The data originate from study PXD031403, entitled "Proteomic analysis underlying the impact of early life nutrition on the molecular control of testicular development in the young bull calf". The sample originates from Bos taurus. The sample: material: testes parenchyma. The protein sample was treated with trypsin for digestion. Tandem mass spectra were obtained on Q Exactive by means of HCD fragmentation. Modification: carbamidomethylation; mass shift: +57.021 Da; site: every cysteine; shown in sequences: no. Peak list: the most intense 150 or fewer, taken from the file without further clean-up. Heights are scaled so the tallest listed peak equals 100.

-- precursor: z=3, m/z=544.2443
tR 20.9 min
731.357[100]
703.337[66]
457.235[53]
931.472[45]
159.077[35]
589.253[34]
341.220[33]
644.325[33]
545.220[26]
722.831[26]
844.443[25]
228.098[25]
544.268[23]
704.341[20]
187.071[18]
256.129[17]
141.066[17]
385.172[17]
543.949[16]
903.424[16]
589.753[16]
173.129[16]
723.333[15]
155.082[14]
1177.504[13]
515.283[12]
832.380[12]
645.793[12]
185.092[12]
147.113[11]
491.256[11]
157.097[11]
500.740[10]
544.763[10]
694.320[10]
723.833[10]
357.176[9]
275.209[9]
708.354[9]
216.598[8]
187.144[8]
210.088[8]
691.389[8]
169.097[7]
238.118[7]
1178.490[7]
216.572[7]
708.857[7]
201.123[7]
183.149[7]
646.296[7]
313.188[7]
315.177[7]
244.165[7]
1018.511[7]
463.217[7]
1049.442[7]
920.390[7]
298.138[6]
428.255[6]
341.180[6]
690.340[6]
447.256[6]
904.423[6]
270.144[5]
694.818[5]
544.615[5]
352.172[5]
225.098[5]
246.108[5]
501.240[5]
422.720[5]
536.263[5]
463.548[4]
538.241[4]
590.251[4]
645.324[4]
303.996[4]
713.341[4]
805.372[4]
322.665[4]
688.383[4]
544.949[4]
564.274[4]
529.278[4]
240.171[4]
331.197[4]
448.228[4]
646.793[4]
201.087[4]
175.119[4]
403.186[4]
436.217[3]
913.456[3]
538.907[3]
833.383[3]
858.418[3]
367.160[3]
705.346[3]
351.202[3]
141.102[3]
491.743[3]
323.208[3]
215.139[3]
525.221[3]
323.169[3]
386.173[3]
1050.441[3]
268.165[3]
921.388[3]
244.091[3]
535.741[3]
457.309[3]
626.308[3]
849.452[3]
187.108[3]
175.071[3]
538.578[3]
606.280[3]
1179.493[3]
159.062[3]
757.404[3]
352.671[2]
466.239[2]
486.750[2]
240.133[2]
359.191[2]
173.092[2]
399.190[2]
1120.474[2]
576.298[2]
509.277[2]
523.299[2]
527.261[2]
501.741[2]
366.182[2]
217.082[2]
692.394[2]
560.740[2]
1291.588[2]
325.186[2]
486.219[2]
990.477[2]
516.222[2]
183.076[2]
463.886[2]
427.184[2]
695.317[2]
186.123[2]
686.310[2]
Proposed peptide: GEGPIGAEDDNEGDKK
P(correct): 99%
Chemical formula: C65H103N19O30
Theoretical neutral mass: 1629.7118 Da
Precursor mass error: -0.5 ppm
Cleavages seen: 13 of 15
Source protein: Eukaryotic translation initiation factor 5B (EIF5B, F1N6Y7)
Protein positions: 300-315
Species: Bos taurus
Peak identities: 147.113 is y(1), 159.077 is a(2), 187.071 is b(2), 187.108 is y(3)-17^2+, 244.091 is b(3), 268.165 is internal GPI, 275.209 is y(2), 325.186 is internal GPIG, 403.186 is y(7)^2+, 436.217 is b(5)-18, 447.256 is y(4), 463.217 is y(13)^3+, 463.548 is y(13)^3+ isotope, 463.886 is y(13)^3+ 2nd isotope, 516.222 is y(9)-18^2+, 525.221 is y(9)^2+, 538.241 is prec-18^3+, 538.578 is prec-18^3+ isotope, 538.907 is prec-18^3+ 2nd isotope, 560.740 is y(10)^2+, 564.274 is b(7)-18, 576.298 is y(5), 589.253 is y(11)^2+, 589.753 is y(11)^2+ isotope, 590.251 is y(11)^2+ 2nd isotope, 645.793 is y(12)^2+, 646.296 is y(12)^2+ isotope, 646.793 is y(12)^2+ 2nd isotope, 690.340 is y(6), 694.320 is y(13)^2+, 694.818 is y(13)^2+ isotope, 695.317 is y(13)^2+ 2nd isotope, 722.831 is y(14)^2+, 723.333 is y(14)^2+ isotope, 723.833 is y(14)^2+ 2nd isotope, 805.372 is y(7), 920.390 is y(8), 921.388 is y(8) isotope, 1049.442 is y(9), 1050.441 is y(9) isotope, 1120.474 is y(10), 1177.504 is y(11)